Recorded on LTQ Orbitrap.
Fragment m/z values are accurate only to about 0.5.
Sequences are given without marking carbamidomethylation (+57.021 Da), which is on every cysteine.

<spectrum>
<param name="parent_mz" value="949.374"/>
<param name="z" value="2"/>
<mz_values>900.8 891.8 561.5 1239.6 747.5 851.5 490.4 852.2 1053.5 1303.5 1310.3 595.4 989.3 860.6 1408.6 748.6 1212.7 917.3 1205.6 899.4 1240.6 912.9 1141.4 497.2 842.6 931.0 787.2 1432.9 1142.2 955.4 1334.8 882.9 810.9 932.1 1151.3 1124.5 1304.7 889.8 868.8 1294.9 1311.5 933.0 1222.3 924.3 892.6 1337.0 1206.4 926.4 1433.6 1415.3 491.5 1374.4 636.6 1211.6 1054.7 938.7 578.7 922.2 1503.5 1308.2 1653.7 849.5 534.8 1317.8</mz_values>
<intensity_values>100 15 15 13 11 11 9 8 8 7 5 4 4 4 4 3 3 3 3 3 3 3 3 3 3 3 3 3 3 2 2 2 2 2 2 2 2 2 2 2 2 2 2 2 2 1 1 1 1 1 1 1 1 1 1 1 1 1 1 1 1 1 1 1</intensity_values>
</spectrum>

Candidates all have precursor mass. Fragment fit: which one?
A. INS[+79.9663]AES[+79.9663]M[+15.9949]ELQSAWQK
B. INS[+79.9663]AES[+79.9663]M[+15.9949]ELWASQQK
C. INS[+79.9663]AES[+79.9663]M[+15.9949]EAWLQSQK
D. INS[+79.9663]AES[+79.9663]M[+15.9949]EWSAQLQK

INS[+79.9663]AES[+79.9663]M[+15.9949]ELWASQQK, choice B. b and y ions that find a matching peak: 9 for A, 13 for B, 9 for C and 8 for D.

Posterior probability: 0.99
Assignments:
prec-H3PO4++	900.8
y5	561.5
b10-H3PO4	1239.6
y6	747.5
y4	490.4
b9-H3PO4	1053.5
y10	1303.5
b5	595.4
y7	860.6
b11	1408.6
y6 isotope	748.6
y10-H3PO4	1205.6
b10-H3PO4 isotope	1240.6
b5-H3PO4	497.2
y7-H2O	842.6
y13-H3PO4++	787.2
y11	1432.9
y11-H3PO4	1334.8
b9	1151.3
y10 isotope	1304.7
y10-H3PO4 isotope	1206.4
y4 isotope	491.5
b9-H3PO4 isotope	1054.7